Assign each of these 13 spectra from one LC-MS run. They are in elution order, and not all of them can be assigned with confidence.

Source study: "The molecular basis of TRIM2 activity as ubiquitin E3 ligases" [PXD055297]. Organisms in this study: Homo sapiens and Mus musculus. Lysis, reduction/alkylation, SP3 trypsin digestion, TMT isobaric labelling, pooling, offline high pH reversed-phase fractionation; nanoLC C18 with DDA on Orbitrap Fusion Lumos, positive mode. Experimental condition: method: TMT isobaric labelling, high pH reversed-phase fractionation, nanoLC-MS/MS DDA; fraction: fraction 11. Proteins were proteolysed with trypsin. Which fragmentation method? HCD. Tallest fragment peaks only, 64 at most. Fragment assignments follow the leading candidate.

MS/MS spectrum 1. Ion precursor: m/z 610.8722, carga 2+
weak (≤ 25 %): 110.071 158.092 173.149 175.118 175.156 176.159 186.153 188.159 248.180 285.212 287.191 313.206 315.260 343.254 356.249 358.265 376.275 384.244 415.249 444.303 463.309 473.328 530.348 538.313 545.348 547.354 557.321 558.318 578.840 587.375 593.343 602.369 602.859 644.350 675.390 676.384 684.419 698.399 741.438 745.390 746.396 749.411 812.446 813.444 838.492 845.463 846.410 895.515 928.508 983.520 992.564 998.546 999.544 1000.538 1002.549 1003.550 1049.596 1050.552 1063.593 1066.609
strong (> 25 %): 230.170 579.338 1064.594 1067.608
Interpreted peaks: none
ID: unassigned

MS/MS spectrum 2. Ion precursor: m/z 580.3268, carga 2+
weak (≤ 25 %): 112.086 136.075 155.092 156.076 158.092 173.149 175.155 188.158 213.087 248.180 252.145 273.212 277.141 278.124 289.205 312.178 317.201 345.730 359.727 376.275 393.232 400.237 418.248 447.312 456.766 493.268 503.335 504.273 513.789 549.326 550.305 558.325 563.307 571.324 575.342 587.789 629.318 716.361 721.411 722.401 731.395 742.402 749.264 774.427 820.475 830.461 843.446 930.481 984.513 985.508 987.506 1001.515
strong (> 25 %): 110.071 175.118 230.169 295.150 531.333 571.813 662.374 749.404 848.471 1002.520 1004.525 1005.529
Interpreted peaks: none
ID: no confident match

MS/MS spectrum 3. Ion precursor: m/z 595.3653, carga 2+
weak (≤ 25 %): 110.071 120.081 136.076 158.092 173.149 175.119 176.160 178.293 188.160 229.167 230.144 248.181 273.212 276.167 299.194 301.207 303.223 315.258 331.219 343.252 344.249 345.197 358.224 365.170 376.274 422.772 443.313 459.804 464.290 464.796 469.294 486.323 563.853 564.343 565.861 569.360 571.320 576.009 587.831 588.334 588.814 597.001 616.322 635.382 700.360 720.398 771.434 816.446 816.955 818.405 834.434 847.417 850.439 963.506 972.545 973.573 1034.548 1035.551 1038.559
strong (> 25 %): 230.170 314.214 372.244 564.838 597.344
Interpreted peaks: none
ID: unassigned

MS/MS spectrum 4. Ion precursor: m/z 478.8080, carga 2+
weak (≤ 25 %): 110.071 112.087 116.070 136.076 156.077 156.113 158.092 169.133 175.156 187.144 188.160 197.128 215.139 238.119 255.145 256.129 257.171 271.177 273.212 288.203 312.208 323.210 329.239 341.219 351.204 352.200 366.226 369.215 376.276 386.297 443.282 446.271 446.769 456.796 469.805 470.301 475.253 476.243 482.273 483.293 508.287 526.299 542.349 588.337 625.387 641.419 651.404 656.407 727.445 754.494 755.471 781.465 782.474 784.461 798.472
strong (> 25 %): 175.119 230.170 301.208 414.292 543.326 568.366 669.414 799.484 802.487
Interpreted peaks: 175.119 is y_1 | 288.203 is y_2 | 446.271 is y_4 | 543.326 is y_5 | 656.407 is y_6 | 301.208 is b_1 | 414.292 is b_2 | 568.366 is b_4 | 669.414 is b_5 | 158.092 is y_1-NH3 | 271.177 is y_2-NH3 | 526.299 is y_5-NH3 | 651.404 is b_5-H2O | 273.212 is a_1 | 386.297 is a_2 | 641.419 is a_5 | 469.805 is parent-H2O 2+ | 470.301 is parent-NH3 2+ | 187.144 is internal-TL-CO | 197.128 is internal-TL-H2O | 215.139 is internal-TL | 238.119 is internal-PGT-H2O | 256.129 is internal-PGT | 369.215 is internal-LPGT | 112.087 is imm R-NH3 | 230.170 is cleaved tag
ID: [TMT6plex]-ALPGTLR (confidence 90%)
Chemical formula: C40[13C]4H78N11[15N]O11; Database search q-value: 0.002

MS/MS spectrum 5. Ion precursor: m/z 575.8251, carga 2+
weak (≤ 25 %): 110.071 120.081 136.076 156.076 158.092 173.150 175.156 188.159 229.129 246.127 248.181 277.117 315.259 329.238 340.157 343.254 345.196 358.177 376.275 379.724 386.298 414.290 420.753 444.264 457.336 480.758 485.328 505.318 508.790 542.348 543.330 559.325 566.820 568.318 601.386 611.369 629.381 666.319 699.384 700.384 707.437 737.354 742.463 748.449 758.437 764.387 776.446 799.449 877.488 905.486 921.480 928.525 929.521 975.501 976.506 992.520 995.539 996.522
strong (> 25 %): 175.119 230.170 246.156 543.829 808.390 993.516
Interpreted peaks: none
ID: unknown

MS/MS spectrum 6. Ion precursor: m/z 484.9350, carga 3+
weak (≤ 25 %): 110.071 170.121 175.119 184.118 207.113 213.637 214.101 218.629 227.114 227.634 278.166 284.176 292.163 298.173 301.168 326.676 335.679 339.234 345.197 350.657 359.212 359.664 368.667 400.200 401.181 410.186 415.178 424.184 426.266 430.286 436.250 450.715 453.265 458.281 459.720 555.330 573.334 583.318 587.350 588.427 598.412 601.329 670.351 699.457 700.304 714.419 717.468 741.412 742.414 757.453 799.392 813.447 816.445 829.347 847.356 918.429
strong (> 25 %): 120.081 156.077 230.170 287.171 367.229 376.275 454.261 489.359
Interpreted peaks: 376.275 is y_1 | 489.359 is y_2 | 588.427 is y_3 | 717.468 is y_4 | 699.457 is y_4-H2O | 847.356 is b_5-H2O | 230.170 is cleaved tag
ID: [TMT6plex]-M[Oxidation]DM[Oxidation]PEVLK[TMT6plex] (confidence 30%); alternatively something else (confidence 70%)

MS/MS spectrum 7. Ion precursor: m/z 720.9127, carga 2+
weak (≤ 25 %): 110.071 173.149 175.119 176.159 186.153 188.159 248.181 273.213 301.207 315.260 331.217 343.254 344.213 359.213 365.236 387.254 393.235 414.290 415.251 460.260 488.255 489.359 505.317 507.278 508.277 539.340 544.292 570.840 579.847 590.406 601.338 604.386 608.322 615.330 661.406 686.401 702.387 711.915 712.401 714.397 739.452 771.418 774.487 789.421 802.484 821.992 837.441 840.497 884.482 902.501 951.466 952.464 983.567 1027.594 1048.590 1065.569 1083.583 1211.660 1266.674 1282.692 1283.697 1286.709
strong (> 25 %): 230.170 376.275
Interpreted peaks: none
ID: none found

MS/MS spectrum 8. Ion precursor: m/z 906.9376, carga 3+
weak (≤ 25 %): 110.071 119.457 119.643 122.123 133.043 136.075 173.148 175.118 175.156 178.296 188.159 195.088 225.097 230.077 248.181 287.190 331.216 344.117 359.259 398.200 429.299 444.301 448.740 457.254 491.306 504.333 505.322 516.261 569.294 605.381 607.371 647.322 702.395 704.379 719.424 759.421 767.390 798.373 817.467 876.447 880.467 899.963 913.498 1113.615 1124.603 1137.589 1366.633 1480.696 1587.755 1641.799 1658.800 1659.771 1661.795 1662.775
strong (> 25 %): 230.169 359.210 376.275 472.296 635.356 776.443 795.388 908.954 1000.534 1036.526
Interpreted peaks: none
ID: no confident match

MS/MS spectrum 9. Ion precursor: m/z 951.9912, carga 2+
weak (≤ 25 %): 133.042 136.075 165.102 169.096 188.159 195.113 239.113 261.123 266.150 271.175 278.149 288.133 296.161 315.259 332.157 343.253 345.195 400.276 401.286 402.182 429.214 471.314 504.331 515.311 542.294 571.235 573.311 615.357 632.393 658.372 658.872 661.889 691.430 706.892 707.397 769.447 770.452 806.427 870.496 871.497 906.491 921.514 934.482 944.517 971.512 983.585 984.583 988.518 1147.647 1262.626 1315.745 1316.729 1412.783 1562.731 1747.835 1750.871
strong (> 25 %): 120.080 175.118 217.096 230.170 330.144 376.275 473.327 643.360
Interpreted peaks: 376.275 is y_1 | 504.331 is y_2 | 632.393 is y_3 | 769.447 is y_4 | 870.496 is y_5 | 983.585 is y_6 | 261.123 is b_2 | 615.357 is y_3-NH3 | 571.235 is b_5-H2O | 120.080 is imm F | 133.042 is imm C(cam) | 136.075 is imm Y | 230.170 is cleaved tag
ID: [Acetyl]-AFC[Carbamidomethyl]APPAYLTHQQK[TMT6plex] (confidence 90%)
Chemical formula: C84[13C]4H132N21[15N]O23S; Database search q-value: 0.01; Protein's organism: Mus musculus

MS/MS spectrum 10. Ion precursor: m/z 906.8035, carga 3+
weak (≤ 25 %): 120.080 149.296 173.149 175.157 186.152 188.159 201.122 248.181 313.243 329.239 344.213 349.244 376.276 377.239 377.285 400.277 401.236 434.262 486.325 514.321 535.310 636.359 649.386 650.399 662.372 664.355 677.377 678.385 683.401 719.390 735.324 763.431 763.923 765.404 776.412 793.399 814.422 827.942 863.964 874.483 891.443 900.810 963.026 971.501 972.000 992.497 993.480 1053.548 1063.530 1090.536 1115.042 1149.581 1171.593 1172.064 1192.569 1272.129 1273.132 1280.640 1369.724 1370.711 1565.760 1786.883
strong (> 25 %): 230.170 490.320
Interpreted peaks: none
ID: not identified
A peptide near this m/z would explain some peaks: [TMT6plex]-FGTEELFK[TMT6plex]DEATDGGGDNK[TMT6plex] [z=3] - 376.276 is y_1 | 434.262 is b_2 | 490.320 is y_2 | 535.310 is b_3 | 662.372 is y_4 | 664.355 is b_4 | 719.390 is y_5 | 776.412 is y_6 | 793.399 is b_5 | 891.443 is y_7 | 1053.548 is b_7 | 1192.569 is y_10

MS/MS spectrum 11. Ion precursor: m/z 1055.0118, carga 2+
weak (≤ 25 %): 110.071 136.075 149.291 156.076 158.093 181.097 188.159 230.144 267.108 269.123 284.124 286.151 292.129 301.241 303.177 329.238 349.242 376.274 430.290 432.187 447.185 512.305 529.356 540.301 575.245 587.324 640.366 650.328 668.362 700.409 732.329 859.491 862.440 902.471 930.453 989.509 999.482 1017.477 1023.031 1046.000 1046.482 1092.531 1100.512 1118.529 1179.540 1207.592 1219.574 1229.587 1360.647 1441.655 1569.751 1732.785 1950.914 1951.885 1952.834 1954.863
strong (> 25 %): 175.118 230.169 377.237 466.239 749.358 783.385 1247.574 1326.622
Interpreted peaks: none
ID: not identified

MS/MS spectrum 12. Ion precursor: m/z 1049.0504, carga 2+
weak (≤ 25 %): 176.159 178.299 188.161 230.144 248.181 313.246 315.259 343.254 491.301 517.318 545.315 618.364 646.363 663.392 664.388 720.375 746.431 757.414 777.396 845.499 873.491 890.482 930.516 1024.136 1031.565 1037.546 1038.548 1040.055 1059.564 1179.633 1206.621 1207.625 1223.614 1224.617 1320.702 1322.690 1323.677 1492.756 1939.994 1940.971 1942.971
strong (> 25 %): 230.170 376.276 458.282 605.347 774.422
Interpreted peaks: none
ID: unidentified
A peptide near this m/z would explain some peaks: [TMT6plex]-LDSTQVGEFLGDNDK[TMT6plex] [z=2] - 376.276 is y_1 | 458.282 is b_2 | 491.301 is y_2 | 545.315 is b_3 | 605.347 is y_3 | 646.363 is b_4 | 720.375 is y_4 | 774.422 is b_5 | 777.396 is y_5 | 873.491 is b_6 | 890.482 is y_6 | 1037.546 is y_7 | 1206.621 is b_9 | 1223.614 is y_9

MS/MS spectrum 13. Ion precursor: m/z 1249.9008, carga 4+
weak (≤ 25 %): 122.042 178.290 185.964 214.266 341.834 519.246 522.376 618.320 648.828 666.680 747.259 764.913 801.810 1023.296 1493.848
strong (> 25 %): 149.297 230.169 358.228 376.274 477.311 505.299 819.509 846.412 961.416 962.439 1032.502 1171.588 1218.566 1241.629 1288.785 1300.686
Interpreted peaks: none
ID: no confident match